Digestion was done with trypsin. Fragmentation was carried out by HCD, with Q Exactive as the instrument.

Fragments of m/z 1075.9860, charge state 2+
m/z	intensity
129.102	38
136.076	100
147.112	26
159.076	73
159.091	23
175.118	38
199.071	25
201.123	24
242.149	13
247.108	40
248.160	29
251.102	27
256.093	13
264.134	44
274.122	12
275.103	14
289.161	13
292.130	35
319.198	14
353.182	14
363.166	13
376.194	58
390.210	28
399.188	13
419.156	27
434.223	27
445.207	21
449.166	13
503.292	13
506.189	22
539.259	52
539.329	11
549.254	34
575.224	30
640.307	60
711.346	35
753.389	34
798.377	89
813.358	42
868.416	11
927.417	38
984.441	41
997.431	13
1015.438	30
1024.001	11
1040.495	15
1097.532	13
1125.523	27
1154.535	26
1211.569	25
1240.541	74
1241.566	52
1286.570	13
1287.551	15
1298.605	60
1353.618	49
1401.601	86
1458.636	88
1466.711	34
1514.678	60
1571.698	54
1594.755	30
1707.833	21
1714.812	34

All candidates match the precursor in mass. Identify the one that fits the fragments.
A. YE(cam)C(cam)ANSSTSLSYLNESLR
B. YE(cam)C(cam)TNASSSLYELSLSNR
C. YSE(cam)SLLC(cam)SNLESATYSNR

Answer: C

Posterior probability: 85%
Fragment assignments: 136.08 is imm Y; 159.08 is int SA; 175.12 is y1+; 201.12 is int SL; 251.10 is b2+; 274.12 is int LC(cam); 289.16 is y2+; 376.19 is y3+; 419.16 is b3-H2O+; 506.19 is b4-H2O+; 539.26 is y4+; 640.31 is y5+; 711.35 is y6+; 798.38 is y7+; 927.42 is y8+; 997.43 is b8+; 1040.50 is y9+; 1154.54 is y10+; 1241.57 is y11+; 1353.62 is b11+; 1401.60 is y12+; 1514.68 is y13+; 1714.81 is y15+